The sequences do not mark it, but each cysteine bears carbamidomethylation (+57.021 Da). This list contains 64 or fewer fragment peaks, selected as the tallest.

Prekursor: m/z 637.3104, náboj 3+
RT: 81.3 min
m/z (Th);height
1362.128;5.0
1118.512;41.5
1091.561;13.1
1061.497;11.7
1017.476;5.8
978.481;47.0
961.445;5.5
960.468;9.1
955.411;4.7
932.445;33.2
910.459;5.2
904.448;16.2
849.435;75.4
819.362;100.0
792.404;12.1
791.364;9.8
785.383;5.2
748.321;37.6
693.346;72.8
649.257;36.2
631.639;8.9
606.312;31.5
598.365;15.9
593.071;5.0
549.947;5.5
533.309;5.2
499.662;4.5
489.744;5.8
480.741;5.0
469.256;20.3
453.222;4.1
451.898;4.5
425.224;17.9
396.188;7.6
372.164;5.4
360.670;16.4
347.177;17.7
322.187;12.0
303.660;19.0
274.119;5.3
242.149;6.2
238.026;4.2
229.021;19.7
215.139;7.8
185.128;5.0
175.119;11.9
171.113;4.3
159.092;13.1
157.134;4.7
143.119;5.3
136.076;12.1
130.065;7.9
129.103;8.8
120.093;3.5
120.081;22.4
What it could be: unassigned

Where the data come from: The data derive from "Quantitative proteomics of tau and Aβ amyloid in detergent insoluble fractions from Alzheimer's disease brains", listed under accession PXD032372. Sample from Homo sapiens. The protein sample was treated with trypsin for digestion. The instrument was Orbitrap Eclipse, and the fragmentation method was HCD.